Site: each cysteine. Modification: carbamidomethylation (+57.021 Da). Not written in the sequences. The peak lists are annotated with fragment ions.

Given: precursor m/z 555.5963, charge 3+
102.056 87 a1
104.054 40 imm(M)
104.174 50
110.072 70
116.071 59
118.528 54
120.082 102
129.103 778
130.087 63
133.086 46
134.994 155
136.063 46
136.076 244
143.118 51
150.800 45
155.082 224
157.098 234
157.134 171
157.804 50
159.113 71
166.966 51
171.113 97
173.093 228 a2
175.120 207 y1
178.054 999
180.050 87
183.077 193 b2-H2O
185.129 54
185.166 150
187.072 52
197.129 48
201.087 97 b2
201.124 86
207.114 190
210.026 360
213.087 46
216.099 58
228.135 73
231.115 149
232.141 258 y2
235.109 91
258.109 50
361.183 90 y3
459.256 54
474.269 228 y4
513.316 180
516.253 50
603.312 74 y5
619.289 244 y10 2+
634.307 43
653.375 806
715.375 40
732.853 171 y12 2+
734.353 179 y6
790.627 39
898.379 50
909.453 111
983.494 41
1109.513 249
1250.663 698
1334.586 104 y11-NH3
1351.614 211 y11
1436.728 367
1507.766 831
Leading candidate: EALNSCNK(me)MEIEGR, 85%; something unlisted, 15%
Modified residues: methylation on K8 | Calculated monoisotopic mass: 1663.7658 Da | Precursor error: +0.8 ppm | Bonds covered: 9 of 13 | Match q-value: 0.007 | Source protein: Nucleolin (Ncl, P09405) | Position in protein: 539-552 | Species: Mus musculus | Observed mass: 1663.767 Da

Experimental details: Sampled organism(s): Mus musculus. Peptides were produced with trypsin as the protease. MS instrument: Q Exactive HF. Fragment m/z values are singly charged equivalents where a charge could be assigned, and as recorded otherwise.